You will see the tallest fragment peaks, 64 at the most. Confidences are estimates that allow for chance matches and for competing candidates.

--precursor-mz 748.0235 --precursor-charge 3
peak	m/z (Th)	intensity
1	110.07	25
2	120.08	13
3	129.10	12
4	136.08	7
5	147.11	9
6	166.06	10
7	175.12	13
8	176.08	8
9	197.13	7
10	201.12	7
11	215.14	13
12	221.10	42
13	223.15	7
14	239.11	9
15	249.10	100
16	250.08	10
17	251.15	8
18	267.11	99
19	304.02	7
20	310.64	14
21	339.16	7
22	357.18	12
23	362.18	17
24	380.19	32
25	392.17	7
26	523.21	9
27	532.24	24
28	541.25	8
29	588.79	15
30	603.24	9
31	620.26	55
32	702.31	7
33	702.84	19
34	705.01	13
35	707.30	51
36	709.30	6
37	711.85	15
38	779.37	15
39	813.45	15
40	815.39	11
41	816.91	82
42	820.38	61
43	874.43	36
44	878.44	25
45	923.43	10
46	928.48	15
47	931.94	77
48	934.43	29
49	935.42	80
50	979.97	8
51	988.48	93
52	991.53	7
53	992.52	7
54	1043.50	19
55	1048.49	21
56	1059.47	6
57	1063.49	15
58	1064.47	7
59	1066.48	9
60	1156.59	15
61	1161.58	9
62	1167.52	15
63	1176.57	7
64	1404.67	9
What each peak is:
y1: 175.12
y3: 392.17
y4: 523.21
y5: 620.26
y5^2: 310.64
y6: 707.30
y7: 820.38
y9: 1048.49
y10: 1161.58
y14^2: 816.91
y15^2: 874.43
y16^2: 931.94
y17^2: 988.48
y18^3: 705.01
b2: 267.11
b3: 380.19
b9^2: 541.25
b12^2: 711.85
y5-NH3: 603.24
y16-NH3^2: 923.43
y17-NH3^2: 979.97
b2-H2O: 249.10
b3-H2O: 362.18
b8-H2O: 934.43
b9-H2O: 1063.49
b9-NH3: 1064.47
b9-H2O^2: 532.24
b10-H2O: 1176.57
b10-H2O^2: 588.79
b12-H2O: 1404.67
b12-H2O^2: 702.84
a2: 239.11
internal IS: 201.12
internal HL-CO: 223.15
internal HL: 251.15
imm(H): 110.07
Sequences that fit:
1) EHLN(deam)DSRVEIIDISPMGC(cam)R: 99%
Cleavages seen: 13 of 18; Source protein: S-ribosylhomocysteine lyase (ygaG, A0AAI8QHG8); Position in protein: 66-84

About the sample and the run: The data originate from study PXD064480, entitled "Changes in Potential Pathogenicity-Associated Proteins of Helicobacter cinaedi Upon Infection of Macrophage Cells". Sample source (organism): Helicobacter cinaedi CCUG 18818 = ATCC BAA-847. Proteome of Helicobacter cinaedi strain BAA-847 was profiled under standard culture conditions and after 24 h infection of M1-type macrophages derived from donor blood, to find proteins linked to pathogenicity and foam cell formation. The sample: strain: ATCC BAA-847. The digest was prepared with trypsin. Source instrument: Q Exactive HF.